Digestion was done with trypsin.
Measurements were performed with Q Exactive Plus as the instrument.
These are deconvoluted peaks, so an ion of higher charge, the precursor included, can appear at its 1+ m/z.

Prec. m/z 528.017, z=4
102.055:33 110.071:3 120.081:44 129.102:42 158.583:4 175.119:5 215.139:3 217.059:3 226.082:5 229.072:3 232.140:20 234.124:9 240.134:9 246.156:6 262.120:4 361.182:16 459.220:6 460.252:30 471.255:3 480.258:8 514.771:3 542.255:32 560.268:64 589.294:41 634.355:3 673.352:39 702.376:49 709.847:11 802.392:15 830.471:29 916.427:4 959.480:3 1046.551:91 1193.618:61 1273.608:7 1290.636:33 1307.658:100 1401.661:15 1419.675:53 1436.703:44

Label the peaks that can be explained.
175.119 → y1 +R
232.140 → y2 +G
361.182 → y3 +E
460.252 → y4 +V
589.294 → y5 +E
702.376 → y6 +L
830.471 → y7 +K
480.258 → y8++ +E
1046.551 → y9 +S
1193.618 → y10 +F
1307.658 → y11 +N
1436.703 → y12 +E
459.220 → b4
560.268 → b5 +T
673.352 → b6 +L
802.392 → b7 +E
471.255 → y8-H2O++
514.771 → y9-H2O++
1290.636 → y11-NH3
1419.675 → y12-NH3
709.847 → y12-H2O++
542.255 → b5-H2O
215.139 → int TL
234.124 → int NF-CO
262.120 → int NF
102.055 → E immonium
120.081 → F immonium

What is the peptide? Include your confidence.
KNSETLENFSEKLEVEGR
Confidence: 0.99
Alternative assignments: none close

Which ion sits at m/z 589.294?
The ion observed at m/z 589.294 is y5. It represents the last 5 residues (EVEGR), charge 1+.

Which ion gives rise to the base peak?
It is y11 at m/z 1307.658: the last 11 residues (NFSEKLEVEGR), charge 1+.

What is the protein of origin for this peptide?
Oligopeptide transport system permease protein OppC (oppC, P0AFH7), residues 6 to 23.

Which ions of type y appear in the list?
y1, y2, y3, y4, y5, y6, y7, y8, y9, y10, y11 and y12.